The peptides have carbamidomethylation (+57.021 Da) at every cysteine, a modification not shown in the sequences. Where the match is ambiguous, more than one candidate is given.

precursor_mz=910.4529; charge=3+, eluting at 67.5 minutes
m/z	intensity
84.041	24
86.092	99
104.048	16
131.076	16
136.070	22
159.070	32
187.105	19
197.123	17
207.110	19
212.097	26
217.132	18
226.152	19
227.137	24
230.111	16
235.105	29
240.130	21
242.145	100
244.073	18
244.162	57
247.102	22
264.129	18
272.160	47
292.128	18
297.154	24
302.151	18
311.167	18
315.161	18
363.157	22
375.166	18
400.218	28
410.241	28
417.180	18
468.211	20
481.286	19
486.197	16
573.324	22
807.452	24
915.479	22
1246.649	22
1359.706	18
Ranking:
  (+42.01)-SMQLLNVM(+15.99)TAVATATPAPSHFSGDPK, probability 40%
  (+42.01)-SM(+15.99)QLLNVMTAVATATPAPSHFSGDPK, probability 20%
  PADDSPEM(+15.99)QYLHARRQALGGYLPK, probability 15%
Ion assignments for the first candidate: {"226.152": "y2-H2O", "227.137": "y2-NH3", "244.162": "y2", "1246.649": "b11"}

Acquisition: Protease: trypsin.